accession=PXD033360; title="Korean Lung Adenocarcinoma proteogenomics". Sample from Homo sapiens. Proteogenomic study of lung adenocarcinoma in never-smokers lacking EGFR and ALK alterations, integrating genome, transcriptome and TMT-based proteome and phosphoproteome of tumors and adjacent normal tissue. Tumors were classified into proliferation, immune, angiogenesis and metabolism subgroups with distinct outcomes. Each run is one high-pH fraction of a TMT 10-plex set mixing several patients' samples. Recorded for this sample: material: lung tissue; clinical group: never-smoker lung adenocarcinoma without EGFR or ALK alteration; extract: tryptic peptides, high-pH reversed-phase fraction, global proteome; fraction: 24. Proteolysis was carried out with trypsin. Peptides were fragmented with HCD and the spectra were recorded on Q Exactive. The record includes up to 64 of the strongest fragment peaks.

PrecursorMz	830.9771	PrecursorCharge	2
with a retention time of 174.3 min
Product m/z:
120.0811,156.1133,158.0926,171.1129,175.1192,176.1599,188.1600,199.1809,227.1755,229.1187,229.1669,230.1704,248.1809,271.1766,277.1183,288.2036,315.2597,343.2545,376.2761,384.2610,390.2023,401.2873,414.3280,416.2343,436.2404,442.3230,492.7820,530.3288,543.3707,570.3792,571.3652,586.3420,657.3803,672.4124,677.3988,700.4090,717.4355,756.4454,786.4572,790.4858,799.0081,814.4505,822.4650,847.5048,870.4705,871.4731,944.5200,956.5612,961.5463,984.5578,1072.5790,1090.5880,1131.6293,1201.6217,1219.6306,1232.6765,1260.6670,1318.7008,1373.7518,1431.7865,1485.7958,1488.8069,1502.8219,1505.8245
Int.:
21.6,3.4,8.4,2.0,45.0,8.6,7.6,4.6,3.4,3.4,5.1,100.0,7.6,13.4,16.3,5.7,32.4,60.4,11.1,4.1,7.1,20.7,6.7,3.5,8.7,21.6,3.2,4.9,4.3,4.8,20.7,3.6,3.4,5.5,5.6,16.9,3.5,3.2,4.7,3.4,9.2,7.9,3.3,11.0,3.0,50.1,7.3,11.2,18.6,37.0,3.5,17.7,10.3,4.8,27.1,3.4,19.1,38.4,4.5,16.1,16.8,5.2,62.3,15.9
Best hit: [TMT6plex]-LVEENGIFELLR, confident, 99%
Formula: C73[13C]4H126N17[15N]O22; Share of listed intensity explained: 78%; Backbone bonds with an ion: 11 of 11; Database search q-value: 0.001; Protein match: Plakophilin-3 (PKP3, Q9Y446); Residues: 399-410; Measured neutral mass: 1659.940 Da; Specificity: one end was not made by the enzyme; Residues whose order the peaks leave open: none
Fragment ions:
| m/z | ion |
|---|---|
| 120.0811 | immonium F |
| 158.0926 | y1-NH3 |
| 171.1129 | GI internal |
| 175.1192 | y1 |
| 199.1809 | LL-CO internal |
| 227.1755 | LL internal |
| 229.1187 | VE internal |
| 230.1704 | tag ion |
| 271.1766 | y2-NH3 |
| 277.1183 | FE internal |
| 288.2036 | y2 |
| 315.2597 | a1 |
| 343.2545 | b1 |
| 384.2610 | y3-NH3 |
| 390.2023 | IFE internal |
| 401.2873 | y3 |
| 414.3280 | a2 |
| 442.3230 | b2 |
| 530.3288 | y4 |
| 543.3707 | a3 |
| 571.3652 | b3 |
| 672.4124 | a4 |
| 677.3988 | y5 |
| 700.4090 | b4 |
| 786.4572 | a5 |
| 790.4858 | y6 |
| 814.4505 | b5 |
| 822.4650 | precursor-NH3^2 |
| 847.5048 | y7 |
| 871.4731 | b6 |
| 944.5200 | y8-NH3 |
| 956.5612 | a7 |
| 961.5463 | y8 |
| 984.5578 | b7 |
| 1072.5790 | y9-H2O |
| 1090.5880 | y9 |
| 1131.6293 | b8 |
| 1201.6217 | y10-H2O |
| 1219.6306 | y10 |
| 1232.6765 | a9 |
| 1260.6670 | b9 |
| 1318.7008 | y11 |
| 1373.7518 | b10 |